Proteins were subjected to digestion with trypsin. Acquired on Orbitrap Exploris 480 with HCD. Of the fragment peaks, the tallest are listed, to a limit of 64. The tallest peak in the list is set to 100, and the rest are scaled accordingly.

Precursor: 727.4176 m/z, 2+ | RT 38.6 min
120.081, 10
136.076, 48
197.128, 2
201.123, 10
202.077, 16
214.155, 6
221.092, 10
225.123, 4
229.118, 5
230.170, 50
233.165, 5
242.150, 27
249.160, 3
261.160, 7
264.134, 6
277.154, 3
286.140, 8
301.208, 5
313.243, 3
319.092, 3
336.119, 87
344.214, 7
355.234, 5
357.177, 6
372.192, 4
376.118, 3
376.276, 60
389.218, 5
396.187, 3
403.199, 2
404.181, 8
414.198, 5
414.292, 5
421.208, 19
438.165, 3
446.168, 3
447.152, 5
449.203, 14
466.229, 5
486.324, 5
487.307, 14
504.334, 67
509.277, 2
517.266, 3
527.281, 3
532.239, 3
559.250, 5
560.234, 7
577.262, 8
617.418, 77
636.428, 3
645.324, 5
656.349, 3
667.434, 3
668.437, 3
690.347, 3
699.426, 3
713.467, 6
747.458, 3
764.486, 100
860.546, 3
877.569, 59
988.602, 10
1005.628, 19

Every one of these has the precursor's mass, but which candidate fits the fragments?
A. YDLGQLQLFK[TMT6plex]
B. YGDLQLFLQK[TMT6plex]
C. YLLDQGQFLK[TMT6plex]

B; YGDLQLFLQK[TMT6plex].

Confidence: 0.99
Peak identities:
ion	m/z
Imm-F	120.081
Imm-Y	136.076
internal DL-28	201.123
internal LQ-28	214.155
b2	221.092
internal DL	229.118
cleaved tag	230.170
internal LF-28	233.165
internal LQ	242.150
internal LF	261.160
internal GDL	286.140
b3	336.119
internal LQL	355.234
internal DLQ	357.177
y1	376.276
internal QLF	389.218
internal GDLQ	414.198
a4	421.208
b4	449.203
y2-18	486.324
y2-17	487.307
y2	504.334
b5-18	559.250
b5-17	560.234
b5	577.262
y3	617.418
b6	690.347
y4-17	747.458
y4	764.486
y5-17	860.546
y5	877.569
y6-17	988.602
y6	1005.628